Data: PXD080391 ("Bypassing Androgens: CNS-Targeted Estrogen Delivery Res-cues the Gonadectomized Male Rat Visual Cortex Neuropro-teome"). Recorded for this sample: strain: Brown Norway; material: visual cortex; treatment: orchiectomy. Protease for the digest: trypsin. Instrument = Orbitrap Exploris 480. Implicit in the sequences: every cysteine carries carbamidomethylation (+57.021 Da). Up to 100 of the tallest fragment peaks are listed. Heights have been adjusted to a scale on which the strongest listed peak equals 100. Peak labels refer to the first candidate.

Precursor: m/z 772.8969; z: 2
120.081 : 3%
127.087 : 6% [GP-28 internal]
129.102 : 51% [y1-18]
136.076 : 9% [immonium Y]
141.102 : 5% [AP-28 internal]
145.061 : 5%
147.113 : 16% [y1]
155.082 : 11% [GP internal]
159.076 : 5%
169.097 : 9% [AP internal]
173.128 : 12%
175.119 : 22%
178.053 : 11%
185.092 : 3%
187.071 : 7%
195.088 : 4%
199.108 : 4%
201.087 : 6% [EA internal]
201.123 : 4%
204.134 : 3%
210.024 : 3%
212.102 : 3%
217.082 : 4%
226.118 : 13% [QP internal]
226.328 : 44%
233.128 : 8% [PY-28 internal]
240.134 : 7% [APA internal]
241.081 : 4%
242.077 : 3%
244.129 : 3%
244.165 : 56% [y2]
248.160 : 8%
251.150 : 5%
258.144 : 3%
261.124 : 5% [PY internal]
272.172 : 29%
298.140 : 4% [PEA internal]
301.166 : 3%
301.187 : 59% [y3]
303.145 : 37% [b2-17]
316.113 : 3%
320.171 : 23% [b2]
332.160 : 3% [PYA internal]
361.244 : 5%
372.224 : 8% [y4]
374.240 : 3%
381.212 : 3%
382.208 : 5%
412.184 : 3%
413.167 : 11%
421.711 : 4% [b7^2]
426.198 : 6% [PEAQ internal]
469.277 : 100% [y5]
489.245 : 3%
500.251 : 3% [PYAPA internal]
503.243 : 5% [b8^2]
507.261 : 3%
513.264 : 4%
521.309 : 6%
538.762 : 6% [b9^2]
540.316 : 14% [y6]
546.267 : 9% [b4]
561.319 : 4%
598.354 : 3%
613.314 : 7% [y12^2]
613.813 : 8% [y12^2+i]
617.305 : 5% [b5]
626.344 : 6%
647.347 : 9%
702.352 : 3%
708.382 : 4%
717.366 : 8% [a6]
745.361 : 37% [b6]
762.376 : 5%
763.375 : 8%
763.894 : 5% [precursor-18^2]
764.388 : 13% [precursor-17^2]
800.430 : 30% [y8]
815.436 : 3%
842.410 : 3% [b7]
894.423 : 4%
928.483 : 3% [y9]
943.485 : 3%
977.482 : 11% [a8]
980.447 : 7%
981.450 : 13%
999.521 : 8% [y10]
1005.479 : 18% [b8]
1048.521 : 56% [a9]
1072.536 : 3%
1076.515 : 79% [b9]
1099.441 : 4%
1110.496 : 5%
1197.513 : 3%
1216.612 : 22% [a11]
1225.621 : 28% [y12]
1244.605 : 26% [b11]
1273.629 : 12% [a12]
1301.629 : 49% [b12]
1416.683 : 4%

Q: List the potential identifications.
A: {"YRPEAQPYAPAGPK": "near certain"}

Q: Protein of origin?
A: Tight junction protein ZO-1 (Tjp1, A0A0G2K2P5), residues 1170 to 1183.